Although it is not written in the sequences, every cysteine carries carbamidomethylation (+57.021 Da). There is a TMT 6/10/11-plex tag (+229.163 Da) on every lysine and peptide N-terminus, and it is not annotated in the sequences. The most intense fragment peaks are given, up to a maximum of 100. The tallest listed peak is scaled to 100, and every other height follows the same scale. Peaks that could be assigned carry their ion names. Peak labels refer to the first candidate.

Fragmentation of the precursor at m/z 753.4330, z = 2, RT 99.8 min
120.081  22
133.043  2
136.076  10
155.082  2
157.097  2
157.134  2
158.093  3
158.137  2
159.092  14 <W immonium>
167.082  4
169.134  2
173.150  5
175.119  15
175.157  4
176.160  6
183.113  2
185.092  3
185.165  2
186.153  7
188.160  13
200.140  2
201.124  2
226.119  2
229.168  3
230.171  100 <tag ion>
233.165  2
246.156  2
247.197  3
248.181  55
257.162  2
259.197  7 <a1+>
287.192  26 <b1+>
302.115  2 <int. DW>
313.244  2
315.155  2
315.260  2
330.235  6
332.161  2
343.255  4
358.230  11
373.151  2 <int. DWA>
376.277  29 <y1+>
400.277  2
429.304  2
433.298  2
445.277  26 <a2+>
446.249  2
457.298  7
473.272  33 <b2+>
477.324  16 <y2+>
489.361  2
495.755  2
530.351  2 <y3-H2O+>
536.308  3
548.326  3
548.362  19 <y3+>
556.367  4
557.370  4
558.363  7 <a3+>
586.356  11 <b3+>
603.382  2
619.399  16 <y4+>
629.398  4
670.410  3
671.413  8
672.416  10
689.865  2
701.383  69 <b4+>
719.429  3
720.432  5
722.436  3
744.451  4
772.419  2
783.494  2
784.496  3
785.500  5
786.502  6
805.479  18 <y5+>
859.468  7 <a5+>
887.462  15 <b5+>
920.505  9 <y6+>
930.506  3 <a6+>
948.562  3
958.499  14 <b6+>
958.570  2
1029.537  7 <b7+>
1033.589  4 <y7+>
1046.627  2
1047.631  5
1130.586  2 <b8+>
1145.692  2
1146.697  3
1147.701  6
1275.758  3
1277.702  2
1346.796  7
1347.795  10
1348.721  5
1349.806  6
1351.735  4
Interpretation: GWIDWAATK (secure, 99%)
Chemical formula: C66[13C]8H110N14[15N]2O17
Precursor mass error: +4.7 ppm
Bond coverage: 8 of 8
Organism: Mus musculus
Residues whose order the peaks leave open: none

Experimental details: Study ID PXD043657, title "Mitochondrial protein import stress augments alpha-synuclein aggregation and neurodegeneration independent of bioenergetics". This sample is of Mus musculus origin. Conditions of this sample: material: spinal cord, Triton X-100 insoluble fraction; extract: 0.5% Triton X-100 insoluble fraction. Proteolytic enzyme: trypsin. Spectra were acquired on Orbitrap Fusion Lumos.